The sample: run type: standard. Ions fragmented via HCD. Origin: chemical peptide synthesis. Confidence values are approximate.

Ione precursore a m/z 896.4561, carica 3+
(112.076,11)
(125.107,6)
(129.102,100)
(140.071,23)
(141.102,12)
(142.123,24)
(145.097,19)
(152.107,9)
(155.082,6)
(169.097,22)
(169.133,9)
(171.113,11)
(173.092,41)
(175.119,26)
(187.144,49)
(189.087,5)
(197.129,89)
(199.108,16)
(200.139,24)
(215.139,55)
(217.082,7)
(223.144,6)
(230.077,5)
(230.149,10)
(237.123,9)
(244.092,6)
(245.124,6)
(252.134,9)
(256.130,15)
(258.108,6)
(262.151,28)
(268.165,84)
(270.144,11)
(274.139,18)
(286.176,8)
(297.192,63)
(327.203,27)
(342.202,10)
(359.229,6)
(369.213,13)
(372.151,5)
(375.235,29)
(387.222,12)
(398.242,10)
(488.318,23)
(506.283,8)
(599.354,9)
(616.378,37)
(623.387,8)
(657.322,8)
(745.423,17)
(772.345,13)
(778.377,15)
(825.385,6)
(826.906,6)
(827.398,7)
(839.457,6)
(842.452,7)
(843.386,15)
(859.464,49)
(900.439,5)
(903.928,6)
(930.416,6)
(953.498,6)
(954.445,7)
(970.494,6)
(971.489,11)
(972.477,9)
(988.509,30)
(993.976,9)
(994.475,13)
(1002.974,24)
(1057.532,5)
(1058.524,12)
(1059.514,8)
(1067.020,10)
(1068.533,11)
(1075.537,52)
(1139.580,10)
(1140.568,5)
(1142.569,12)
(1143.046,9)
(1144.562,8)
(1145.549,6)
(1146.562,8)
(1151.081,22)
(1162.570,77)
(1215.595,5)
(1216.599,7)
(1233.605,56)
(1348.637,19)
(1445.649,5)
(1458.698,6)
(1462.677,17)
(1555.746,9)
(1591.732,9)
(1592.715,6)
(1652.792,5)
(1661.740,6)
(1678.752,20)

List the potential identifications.
LTATPAKPTKSENDASSENEQLLSR
Reliability: 99%

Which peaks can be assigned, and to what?
- 175.12: y1
- 262.15: y2
- 375.24: y3
- 488.32: y4
- 616.38: y5
- 745.42: y6
- 859.46: y7
- 988.51: y8
- 1075.54: y9
- 1162.57: y10
- 1233.61: y11
- 1348.64: y12
- 1462.68: y13
- 1591.73: y14
- 1678.75: y15
- 903.93: y16^2
- 954.45: y17^2
- 1002.97: y18^2
- 1067.02: y19^2
- 215.14: b2
- 286.18: b3
- 387.22: b4
- 245.12: y2-NH3
- 599.35: y5-NH3
- 970.49: y8-H2O
- 1057.53: y9-H2O
- 1144.56: y10-H2O
- 1145.55: y10-NH3
- 1215.60: y11-H2O
- 1445.65: y13-NH3
- 1661.74: y15-NH3
- 993.98: y18-H2O^2
- 197.13: b2-H2O
- 268.17: b3-H2O
- 369.21: b4-H2O
- 187.14: a2
- 359.23: a4
- 141.10: PA-CO internal
- 145.10: TA-CO internal
- 155.08: TA-H2O internal
- 169.10: PA internal
- 171.11: TP-CO internal
- 173.09: TA internal
- 189.09: SE-CO internal
- 199.11: TP internal
- 200.14: AK internal
- 217.08: SE internal
- 230.08: ND internal
- 230.15: TK internal
- 244.09: EN internal
- 252.13: ATP-H2O internal
- 256.13: TAT-H2O internal
- 258.11: EQ internal
- 270.14: ATP internal
- 274.14: TAT internal
- 297.19: PAK internal
- 327.20: KPT internal
- 372.15: NEQ internal
- 398.24: TPAK internal
- 623.39: PAKPTK internal
- 657.32: PTKSEN internal
- 994.48: y18-H2O^2 isotope
- 1146.56: y10-NH3 isotope
- 1216.60: y11-H2O isotope